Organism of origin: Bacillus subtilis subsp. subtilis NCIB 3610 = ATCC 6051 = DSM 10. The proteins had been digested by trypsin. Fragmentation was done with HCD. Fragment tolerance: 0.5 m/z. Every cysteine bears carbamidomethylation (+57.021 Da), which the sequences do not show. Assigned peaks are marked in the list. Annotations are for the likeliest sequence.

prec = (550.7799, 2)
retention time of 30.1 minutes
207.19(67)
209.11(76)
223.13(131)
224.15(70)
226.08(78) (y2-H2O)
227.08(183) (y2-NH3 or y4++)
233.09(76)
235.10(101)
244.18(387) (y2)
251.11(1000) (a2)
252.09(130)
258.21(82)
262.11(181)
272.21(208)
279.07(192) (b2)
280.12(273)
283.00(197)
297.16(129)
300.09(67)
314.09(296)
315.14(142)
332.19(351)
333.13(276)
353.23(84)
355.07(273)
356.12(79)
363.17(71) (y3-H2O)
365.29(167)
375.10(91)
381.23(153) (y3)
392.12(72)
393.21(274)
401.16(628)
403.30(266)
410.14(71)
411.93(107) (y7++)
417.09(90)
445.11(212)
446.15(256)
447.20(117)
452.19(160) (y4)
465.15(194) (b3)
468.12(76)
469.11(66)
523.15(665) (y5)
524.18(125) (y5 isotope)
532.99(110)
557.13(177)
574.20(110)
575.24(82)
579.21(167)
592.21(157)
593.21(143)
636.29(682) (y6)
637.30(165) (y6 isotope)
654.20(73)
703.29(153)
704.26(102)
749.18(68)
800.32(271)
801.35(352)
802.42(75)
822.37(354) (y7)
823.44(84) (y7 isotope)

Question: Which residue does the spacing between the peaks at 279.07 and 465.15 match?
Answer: The spacing comes out at 186.08. That corresponds to tryptophan (W), residue mass 186.08.

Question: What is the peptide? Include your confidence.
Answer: DYWIAAHPK - 0.99

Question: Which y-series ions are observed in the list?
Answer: y2, y3, y4, y5, y6 and y7.

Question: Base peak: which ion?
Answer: The ion at m/z 251.11 is a2, corresponding to the first 2 residues (DY), charge 1+, minus CO.